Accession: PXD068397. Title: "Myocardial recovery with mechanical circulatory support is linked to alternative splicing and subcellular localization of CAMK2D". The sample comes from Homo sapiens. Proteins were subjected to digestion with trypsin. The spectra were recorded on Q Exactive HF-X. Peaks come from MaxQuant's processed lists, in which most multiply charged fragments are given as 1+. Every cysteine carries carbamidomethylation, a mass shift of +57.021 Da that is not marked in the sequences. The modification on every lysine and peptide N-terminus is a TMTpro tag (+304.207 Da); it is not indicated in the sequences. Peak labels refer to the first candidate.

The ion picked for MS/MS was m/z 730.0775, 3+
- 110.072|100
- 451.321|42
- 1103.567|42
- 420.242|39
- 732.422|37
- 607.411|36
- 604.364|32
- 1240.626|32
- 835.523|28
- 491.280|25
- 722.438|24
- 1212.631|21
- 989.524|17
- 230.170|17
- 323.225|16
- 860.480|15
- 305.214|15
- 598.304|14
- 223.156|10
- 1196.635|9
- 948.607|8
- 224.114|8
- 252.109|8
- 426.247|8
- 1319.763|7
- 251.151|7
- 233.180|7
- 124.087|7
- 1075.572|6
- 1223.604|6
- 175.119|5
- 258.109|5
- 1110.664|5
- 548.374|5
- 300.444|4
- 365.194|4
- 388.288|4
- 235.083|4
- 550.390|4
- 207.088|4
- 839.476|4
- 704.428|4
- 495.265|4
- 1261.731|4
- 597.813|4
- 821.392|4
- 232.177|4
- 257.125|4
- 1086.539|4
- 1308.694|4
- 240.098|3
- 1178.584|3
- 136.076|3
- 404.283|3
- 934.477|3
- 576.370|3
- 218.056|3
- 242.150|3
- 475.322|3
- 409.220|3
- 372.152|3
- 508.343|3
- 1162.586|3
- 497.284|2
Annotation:
451.32,y1 +K
550.39,y2 +V
607.41,y3 +G
722.44,y4 +D
835.52,y5 +I
948.61,y6 +I
420.24,b1 +N[Deamidated]
491.28,b2 +A
604.36,b3 +L
732.42,b4 +Q
860.48,b5 +Q
989.52,b6 +E
1103.57,b7 +N
1240.63,b8 +H
704.43,y4-18
1086.54,b7-17
1223.60,b8-17
576.37,a3
1075.57,a7
1212.63,a8
223.16,int(HI-28)
224.11,int(NH-28)
240.10,int(QE-18)
242.15,int(LQ)
251.15,int(HI)
252.11,int(NH)
257.13,int(QQ)
258.11,int(QE)
365.19,int(NHI)
372.15,int(QEN)
110.07,imm. H
305.21,tag ion
Peptide matches:
- N[Deamidated]ALQQENHIIDGVK [very high, 99%]
Mods: deamidation on N1
Chemical formula: C83[13C]14H160N22[15N]4O30
Theoretical neutral mass: 2187.2145 Da
Precursor mass error: -1.7 ppm
Explained intensity: 77%
Backbone bonds with an ion: 13 of 13
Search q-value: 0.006
Protein's organism: Homo sapiens
Observed mass: 2187.211 Da